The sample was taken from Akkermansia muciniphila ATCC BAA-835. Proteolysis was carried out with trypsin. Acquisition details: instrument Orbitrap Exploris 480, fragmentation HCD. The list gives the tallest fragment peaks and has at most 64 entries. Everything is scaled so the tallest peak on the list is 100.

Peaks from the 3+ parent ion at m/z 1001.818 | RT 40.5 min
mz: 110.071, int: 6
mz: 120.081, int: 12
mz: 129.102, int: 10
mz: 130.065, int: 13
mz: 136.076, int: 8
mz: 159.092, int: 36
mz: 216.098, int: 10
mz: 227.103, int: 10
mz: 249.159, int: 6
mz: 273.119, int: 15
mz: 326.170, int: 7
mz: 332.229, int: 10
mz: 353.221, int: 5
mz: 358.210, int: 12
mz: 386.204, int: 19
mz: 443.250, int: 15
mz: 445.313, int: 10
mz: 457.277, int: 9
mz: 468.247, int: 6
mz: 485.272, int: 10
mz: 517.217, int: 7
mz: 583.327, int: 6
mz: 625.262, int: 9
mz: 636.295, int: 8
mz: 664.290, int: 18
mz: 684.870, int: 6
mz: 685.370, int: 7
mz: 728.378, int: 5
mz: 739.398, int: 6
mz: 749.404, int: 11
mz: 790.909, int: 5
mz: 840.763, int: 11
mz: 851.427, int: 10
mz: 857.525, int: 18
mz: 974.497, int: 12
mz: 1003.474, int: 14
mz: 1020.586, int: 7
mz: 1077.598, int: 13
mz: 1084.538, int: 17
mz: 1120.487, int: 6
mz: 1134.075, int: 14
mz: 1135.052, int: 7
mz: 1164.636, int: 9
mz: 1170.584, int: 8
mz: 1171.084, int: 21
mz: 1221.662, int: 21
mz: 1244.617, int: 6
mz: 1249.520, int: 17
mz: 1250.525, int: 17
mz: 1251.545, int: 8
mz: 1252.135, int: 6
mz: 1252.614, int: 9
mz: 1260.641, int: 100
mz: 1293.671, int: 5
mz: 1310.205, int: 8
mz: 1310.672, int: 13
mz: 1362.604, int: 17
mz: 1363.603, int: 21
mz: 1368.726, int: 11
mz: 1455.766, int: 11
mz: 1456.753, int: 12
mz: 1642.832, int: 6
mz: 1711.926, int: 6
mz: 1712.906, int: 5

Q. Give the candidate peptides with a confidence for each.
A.
- YICHFPETEEIWSFGSGYGGNALLGKK	near certain

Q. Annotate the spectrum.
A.
  332.229 y3
  445.313 y4
  857.525 y9
  1020.586 y10
  1077.598 y11
  1164.636 y12
  1221.662 y13
  1368.726 y14
  684.870 y14^2+
  1455.766 y15
  728.378 y15^2+
  1170.584 y22^2+
  517.217 b4
  664.290 b5
  1120.487 b9
  1249.520 b10
  625.262 b10^2+
  1362.604 b11
  129.102 y1-H2O
  249.159 a2
  636.295 a5
  110.071 imm. H
  120.081 imm. F
  136.076 imm. Y
  159.092 imm. W
  685.370 y14^2+ isotope
  1171.084 y22^2+ isotope
  1250.525 b10 isotope
  1363.603 b11 isotope
Probably co-isolated: SQGLVPGVVYGPGFDNVNIQVDAREFAR/3 at m/z 1002.18, with b2 216.098, b3 273.119, b4 386.204, b5 485.272, y6 749.404